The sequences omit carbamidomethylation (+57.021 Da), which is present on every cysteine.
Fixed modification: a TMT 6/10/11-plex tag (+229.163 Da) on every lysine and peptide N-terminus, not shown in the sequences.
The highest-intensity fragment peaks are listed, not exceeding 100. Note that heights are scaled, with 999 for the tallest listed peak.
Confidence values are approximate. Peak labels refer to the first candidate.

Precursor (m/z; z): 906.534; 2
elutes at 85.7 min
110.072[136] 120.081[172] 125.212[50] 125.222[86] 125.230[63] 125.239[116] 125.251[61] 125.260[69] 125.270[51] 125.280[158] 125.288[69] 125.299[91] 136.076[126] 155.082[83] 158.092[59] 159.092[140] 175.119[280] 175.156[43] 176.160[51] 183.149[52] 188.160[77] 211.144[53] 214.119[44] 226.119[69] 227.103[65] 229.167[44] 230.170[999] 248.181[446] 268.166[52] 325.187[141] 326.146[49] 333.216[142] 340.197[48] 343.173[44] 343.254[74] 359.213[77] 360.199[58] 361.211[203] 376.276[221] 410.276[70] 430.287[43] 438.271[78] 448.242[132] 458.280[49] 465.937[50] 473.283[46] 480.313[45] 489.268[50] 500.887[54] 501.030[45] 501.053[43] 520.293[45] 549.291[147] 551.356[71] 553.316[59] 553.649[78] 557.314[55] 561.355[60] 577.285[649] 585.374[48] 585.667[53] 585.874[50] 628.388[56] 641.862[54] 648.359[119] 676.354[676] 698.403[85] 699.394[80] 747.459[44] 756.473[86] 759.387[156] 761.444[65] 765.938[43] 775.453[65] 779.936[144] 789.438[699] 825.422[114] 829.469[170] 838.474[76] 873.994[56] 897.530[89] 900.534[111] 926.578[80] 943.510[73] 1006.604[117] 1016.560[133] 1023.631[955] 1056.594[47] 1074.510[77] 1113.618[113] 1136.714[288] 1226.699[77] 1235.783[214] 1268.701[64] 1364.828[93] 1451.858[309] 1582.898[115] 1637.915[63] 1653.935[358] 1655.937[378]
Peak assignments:
m/z 175.119: y1 +R
m/z 360.199: y3 +GQ
m/z 473.283: y4 +L
m/z 756.473: y7 +GII
m/z 926.578: y9 +GI
m/z 1023.631: y10 +P
m/z 1136.714: y11 +L
m/z 1235.783: y12 +V
m/z 1364.828: y13 +E
m/z 1451.858: y14 +S
m/z 361.211: b1 +M
m/z 448.242: b2 +S
m/z 577.285: b3 +E
m/z 676.354: b4 +V
m/z 789.438: b5 +L
m/z 943.510: b7 +PG
m/z 1056.594: b8 +I
m/z 1113.618: b9 +G
m/z 1226.699: b10 +I
m/z 158.092: y1-NH3
m/z 343.173: y3-NH3
m/z 1006.604: y10-NH3
m/z 333.216: a1
m/z 549.291: a3
m/z 648.359: a4
m/z 761.444: a5
m/z 897.530: parent-H2O^2+
m/z 155.082: PG internal
m/z 183.149: LP-CO internal
m/z 211.144: LP internal
m/z 268.166: LPG internal
m/z 325.187: PGIG internal
m/z 438.271: PGIGI internal
m/z 551.356: PGIGII internal
m/z 230.170: intact tag
What it could be:
1. MSEVLPGIGIILGQR, 99%
Mods: only the fixed ones; Calculated mass: 1811.0542 Da; Share of listed intensity explained: 55%; Bond coverage: 13 of 14; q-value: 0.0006; Protein match: Uncharacterized LOC115546977 (LOC115546983, A0A8C4ZID3); Protein positions: 20-34

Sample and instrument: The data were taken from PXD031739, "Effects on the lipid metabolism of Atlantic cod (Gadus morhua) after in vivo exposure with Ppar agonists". The analysed material came from Gadus morhua. Sample conditions: material: liver. Digestion: trypsin. The fragmentation method was HCD, and the measurements were made on Q Exactive.